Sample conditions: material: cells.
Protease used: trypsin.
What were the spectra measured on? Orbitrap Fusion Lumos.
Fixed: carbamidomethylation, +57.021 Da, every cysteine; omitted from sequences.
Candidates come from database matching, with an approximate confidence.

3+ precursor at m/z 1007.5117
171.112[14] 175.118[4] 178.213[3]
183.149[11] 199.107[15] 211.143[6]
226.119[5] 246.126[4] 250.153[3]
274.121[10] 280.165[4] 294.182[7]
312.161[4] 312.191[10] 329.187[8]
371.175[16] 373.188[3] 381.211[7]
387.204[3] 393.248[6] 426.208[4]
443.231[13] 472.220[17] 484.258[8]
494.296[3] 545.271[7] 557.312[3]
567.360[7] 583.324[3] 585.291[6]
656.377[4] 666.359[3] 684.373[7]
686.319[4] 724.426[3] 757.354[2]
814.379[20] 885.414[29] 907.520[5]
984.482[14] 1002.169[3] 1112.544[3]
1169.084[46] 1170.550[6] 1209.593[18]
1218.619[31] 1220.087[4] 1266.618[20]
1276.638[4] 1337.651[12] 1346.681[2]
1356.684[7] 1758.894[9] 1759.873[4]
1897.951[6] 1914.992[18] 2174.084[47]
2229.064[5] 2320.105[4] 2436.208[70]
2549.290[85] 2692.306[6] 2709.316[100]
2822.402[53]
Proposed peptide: TPLCLVYCVRPGGPIAGPQVAGANENPGR [0.99]
Modifications: only the fixed ones | Elemental formula: C130H210N40O39S2 | Monoisotopic mass: 3019.5120 Da | Intensity explained: 90% | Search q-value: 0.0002 | Observed mass: 3019.513 Da | Order taken from the database: T1-P2, C8-V9, P11-I15, N24-E25, P27-G28
Assigned peaks:
mz,ion
175.118,y1+
329.187,y3+
443.231,y4+
686.319,y6+
757.354,y7+
814.379,y8+
885.414,y9+
984.482,y10+
1112.544,y11+
1209.593,y12+
1266.618,y13+
1337.651,y14+
1758.894,y19+
1914.992,y20+
2174.084,y22+
1169.084,y23++
2436.208,y24+
1218.619,y24++
2549.290,y25+
2709.316,y26+
2822.402,y27+
199.107,b2+
312.191,b3+
472.220,b4+
684.373,b6+
2692.306,b26+
1346.681,b26++
312.161,y3-NH3+
426.208,y4-NH3+
1897.951,y20-NH3+
2320.105,y23-NH3+
294.182,b3-H2O+
666.359,b6-H2O+
171.112,a2+
656.377,a6+
183.149,PL-CO internal
211.143,PL internal
226.119,PQ internal
246.126,LC-CO internal
274.121,LC internal
371.175,PLC internal
373.188,CLV internal
387.204,LCL internal
484.258,PLCL internal
583.324,PLCLV internal